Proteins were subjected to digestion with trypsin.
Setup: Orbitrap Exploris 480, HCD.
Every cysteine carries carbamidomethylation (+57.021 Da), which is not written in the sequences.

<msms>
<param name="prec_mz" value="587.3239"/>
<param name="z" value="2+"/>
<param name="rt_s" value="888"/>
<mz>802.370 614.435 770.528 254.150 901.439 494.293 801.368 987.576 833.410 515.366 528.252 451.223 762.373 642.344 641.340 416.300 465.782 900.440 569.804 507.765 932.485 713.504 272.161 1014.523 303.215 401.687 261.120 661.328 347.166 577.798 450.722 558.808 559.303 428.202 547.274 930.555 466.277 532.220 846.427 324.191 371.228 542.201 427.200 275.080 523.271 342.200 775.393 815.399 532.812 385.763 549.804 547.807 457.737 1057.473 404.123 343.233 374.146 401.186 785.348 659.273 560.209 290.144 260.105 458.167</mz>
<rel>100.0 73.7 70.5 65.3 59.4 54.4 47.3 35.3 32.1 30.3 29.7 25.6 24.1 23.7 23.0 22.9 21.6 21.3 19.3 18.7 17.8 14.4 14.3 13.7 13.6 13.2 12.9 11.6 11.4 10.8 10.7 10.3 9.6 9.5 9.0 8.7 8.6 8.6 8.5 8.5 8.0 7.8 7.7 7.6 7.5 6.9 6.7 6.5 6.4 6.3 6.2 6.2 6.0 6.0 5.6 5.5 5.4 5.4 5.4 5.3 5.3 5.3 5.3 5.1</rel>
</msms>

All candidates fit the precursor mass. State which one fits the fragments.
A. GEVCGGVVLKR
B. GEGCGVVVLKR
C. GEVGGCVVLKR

Pick B, GEGCGVVVLKR. Matched b and y ion counts: 9 for A, 15 for B and 9 for C.

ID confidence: 99%
Ion assignments: {"int. GCG": 275.08, "y2": 303.22, "int. GCGV": 374.15, "y7²⁺": 385.76, "b4": 404.12, "y3": 416.30, "y8²⁺": 465.78, "y9²⁺": 494.29, "y4": 515.37, "a6": 532.22, "b6-H2O": 542.20, "y10-H2O²⁺": 549.80, "y10²⁺": 558.81, "b6": 560.21, "y5": 614.44, "b7": 659.27, "y6": 713.50, "y7": 770.53, "y8": 930.56, "y9": 987.58}
Another precursor seems to contribute: GTIVCITHDR (2+), giving b3 272.16, y2 290.14, b4 371.23, y4 528.25, y5 641.34, y6 801.37, y7 900.44